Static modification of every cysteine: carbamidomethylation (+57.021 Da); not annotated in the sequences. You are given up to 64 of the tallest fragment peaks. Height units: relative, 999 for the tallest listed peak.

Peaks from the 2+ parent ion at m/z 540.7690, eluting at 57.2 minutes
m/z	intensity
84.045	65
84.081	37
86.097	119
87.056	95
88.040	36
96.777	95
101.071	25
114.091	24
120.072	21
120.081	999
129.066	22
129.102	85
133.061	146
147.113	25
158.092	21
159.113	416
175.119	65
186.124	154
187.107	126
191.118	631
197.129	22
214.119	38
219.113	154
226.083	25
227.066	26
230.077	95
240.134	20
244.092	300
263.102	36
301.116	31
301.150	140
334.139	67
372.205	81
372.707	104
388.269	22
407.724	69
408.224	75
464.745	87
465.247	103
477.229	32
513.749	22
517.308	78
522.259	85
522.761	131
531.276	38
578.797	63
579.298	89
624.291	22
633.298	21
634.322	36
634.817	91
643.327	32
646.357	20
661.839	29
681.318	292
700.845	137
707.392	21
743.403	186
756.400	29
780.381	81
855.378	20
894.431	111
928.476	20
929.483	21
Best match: SVNVGFSGGEK
Confidence: very strong, 99%
Next best: none
Mods: none
Precursor mass error: -1.2 ppm
Bond coverage: 6 of 10
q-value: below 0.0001
Protein match: Probable ATP-dependent transporter SufC (sufC, P77499)
Observed mass: 1079.523 Da
Annotation:
  84.045 imm. E-H2O
  84.081 imm. K-NH3
  87.056 imm. N
  120.081 imm. F
  129.102 y1-H2O
  147.113 y1
  159.113 a2
  187.107 b2
  226.083 int GGE-H2O
  244.092 int GGE
  301.150 b3
  477.229 y5
  624.291 y6
  681.318 y7
  780.381 y8
  894.431 y9

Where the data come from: Organisms in this study: Escherichia coli and Bacillus subtilis subsp. subtilis 6051-HGW. Digestion was done with trypsin. Spectra were acquired by HCD fragmentation; the instrument was Q Exactive Plus.